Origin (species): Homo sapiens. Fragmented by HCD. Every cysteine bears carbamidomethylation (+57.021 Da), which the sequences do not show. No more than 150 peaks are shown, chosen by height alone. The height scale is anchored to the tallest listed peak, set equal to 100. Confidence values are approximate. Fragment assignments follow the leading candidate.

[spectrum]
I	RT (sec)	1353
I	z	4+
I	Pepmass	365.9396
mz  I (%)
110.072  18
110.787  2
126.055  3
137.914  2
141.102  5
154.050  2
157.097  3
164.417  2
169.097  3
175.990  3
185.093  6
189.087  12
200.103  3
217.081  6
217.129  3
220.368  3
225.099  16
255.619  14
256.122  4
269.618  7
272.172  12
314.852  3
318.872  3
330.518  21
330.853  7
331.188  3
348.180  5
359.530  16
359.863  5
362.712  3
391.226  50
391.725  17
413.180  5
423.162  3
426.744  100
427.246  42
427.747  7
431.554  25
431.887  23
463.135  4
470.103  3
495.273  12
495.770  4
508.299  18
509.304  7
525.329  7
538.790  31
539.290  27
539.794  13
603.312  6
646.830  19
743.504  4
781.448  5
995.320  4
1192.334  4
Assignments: 272.172 is y2, 525.329 is y4, 362.712 is y6++, 781.448 is y7, 391.226 is y7++, 426.744 is y8++, 495.273 is y9++, 330.518 is y9+++, 538.790 is y10++, 359.530 is y10+++, 603.312 is y11++, 646.830 is y12++, 431.554 is y12+++, 348.180 is y13++++, 169.097 is b2, 508.299 is y4-NH3, 141.102 is a2, 157.097 is int(PS-CO), 185.093 is int(PS), 189.087 is int(SE-CO), 200.103 is int(AQ), 217.081 is int(SE), 225.099 is int(SH), 110.072 is imm H, 330.853 is y9+++ iso1, 331.188 is y9+++ iso2, 359.863 is y10+++ iso1, 391.725 is y7++ iso1, 427.246 is y8++ iso1, 427.747 is y8++ iso2, 431.887 is y12+++ iso1, 509.304 is y4-NH3 iso1, 539.290 is y10++ iso1, 539.794 is y10++ iso2
Candidate: APSESHAGAQPRPR, probability 99%
Mods: none; Molecular formula: C60H97N23O20; Precursor error: +0.9 ppm; Matched intensity: 87%; Bond coverage: 10 of 13; Organism: Homo sapiens; Observed mass: 1459.729 Da; Residues the ladder does not order: A9-Q10, P11-R12, P13-R14